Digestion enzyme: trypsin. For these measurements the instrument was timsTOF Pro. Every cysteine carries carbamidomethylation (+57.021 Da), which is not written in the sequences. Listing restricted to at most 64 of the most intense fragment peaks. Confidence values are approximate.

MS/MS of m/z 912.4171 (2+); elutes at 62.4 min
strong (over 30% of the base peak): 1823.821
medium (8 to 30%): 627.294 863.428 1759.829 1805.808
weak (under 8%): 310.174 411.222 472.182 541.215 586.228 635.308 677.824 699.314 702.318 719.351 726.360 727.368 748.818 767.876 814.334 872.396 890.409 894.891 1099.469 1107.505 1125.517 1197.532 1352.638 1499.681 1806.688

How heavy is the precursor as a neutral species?
1822.820 Da, from (m/z − 1.00728) × 2.

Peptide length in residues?
A total of 15 residues.

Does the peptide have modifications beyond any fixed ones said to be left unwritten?
Yes. Present: cyclisation to pyroglutamate on the N-terminus and oxidation on M4.

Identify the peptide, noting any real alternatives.
[Gln->pyro-Glu]-QNVM[Oxidation]NLDFHVSETYK
P(correct): 99%

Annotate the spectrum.
310.174 → y2
411.222 → y3
472.182 → b4
541.215 → b9-NH3++
586.228 → b5
627.294 → y5
635.308 → b6-CH4SO
699.314 → b6
726.360 → y6
748.818 → b13-H2O++
814.334 → b7
863.428 → y7
1107.505 → y9-H2O
1125.517 → y9
1197.532 → b10
1352.638 → y11
1499.681 → y12
1823.821 → prec

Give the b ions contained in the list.
b4, b5, b6, b7 and b10.